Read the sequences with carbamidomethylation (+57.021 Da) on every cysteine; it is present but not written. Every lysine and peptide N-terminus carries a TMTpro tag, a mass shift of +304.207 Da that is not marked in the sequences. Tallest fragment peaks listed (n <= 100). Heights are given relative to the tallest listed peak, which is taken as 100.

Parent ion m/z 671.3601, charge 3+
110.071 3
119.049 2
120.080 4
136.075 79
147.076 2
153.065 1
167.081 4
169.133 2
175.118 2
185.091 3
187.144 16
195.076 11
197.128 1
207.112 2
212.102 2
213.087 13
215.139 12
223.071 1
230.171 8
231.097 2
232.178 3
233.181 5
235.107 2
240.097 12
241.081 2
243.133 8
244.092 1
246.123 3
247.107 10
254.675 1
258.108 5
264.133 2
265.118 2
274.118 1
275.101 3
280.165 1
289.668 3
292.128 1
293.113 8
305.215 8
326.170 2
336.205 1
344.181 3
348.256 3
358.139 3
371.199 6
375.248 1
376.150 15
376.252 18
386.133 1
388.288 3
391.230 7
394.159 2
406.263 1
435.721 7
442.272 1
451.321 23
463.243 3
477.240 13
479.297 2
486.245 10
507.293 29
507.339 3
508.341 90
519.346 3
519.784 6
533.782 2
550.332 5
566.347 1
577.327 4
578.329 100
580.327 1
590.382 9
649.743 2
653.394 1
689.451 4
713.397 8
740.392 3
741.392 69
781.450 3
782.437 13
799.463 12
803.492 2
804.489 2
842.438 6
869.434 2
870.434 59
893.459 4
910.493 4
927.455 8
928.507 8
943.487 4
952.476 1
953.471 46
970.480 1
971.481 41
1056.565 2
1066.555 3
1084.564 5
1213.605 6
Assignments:
578.329  b3
508.341  y2
136.075  immonium Y
741.392  b4
870.434  b5
953.471  b6-18
971.481  b6
507.293  b2
451.321  y1
376.252  b1
187.144  internal TL-28
376.150  internal YET-18
213.087  internal ET-18
782.437  y4-17
240.097  internal EQ-18
215.139  internal TL
799.463  y4
305.215  whole tag
243.133  internal LE
928.507  y5
713.397  a4
293.113  internal YE
1213.605  b8
842.438  a5
258.108  internal EQ
1084.564  b7
550.332  a3
943.487  a6
910.493  y5-18
1066.555  b7-18
781.450  y4-18
344.181  internal ETL
275.101  internal YE-18
348.256  a1
264.133  internal QY-28
326.170  internal ETL-18
394.159  internal YET
207.112  internal AY-28
479.297  a2
235.107  internal AY
231.097  internal ET
265.118  internal YE-28
1056.565  a7
254.675  y2(2+)
292.128  internal QY
653.394  y3-18
197.128  internal TL-18
336.205  y3(2+)
Top candidate: AMAYETLEQYGK
Confidence in the match: very strong, 99%
Chemical formula: C78[13C]14H144N16[15N]4O27S | Matched intensity: 80% | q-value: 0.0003 | Protein: Sperm-associated antigen 1 (SPAG1, Q07617) | Organism: Homo sapiens | Measured neutral mass: 2011.058 Da | Stretches of unproven order: none

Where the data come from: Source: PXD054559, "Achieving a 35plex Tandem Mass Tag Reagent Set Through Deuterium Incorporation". Source species: Homo sapiens. Experimental condition: material: cells. Peptides were produced with trypsin as the protease. MS2 fragmentation method: HCD.